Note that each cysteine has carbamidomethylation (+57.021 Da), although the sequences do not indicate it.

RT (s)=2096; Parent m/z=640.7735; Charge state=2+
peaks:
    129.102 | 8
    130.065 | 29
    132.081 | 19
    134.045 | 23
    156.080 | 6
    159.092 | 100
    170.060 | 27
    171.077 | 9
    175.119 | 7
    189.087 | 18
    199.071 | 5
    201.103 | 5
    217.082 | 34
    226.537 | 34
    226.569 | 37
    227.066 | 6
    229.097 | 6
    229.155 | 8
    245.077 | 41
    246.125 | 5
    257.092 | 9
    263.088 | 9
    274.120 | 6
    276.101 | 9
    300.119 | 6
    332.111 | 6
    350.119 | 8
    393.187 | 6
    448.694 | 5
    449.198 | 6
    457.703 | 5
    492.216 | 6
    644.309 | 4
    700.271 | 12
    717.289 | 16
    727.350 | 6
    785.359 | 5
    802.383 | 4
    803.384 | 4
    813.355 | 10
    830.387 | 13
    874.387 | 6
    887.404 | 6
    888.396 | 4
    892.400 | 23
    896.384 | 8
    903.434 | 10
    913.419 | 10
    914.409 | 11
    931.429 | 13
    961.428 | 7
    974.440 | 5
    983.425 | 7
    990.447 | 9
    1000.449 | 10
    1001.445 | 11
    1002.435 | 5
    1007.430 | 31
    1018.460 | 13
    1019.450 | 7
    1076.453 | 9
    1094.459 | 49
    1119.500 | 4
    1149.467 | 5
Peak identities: y1 +D = 134.045, y2 +E = 263.088, y3 +S = 350.119, y8 = 892.400, y9 +D = 1007.430, y10 +S = 1094.459, b2 +WS = 274.120, b6 = 717.289, b7 +I = 830.387, b8 +T = 931.429, b9 +S = 1018.460, y2-H2O = 245.077, y3-H2O = 332.111, y8-H2O = 874.387, y10-H2O = 1076.453, b6-NH3 = 700.271, b7-NH3 = 813.355, b8-H2O = 913.419, b8-NH3 = 914.409, b8-NH3 2+ = 457.703, b9-H2O = 1000.449, b9-NH3 = 1001.445, a2 = 246.125, a7 = 802.383, a8 = 903.434, TS-H2O internal = 171.077, TS internal = 189.087, SE-H2O internal = 199.071, SE internal = 217.082, Imm-W = 159.092, a7 isotope = 803.384
Likeliest peptide: WSDGRDITSED, secure
Chemical formula: C52H77N15O23
Matched intensity: 62%
Protein match: Peptide ABC transporter substrate-binding protein (CBS1_00730, A0ABX5QPV6)
Protein positions: 97-107
Neutral mass: 1279.532 Da
Specificity: one end was not made by the enzyme
Residues whose order the peaks leave open: G4-D6

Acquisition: The sample was prepared from Fervidobacterium changbaicum. Enzyme: trypsin. Acquisition was done on Orbitrap Exploris 480.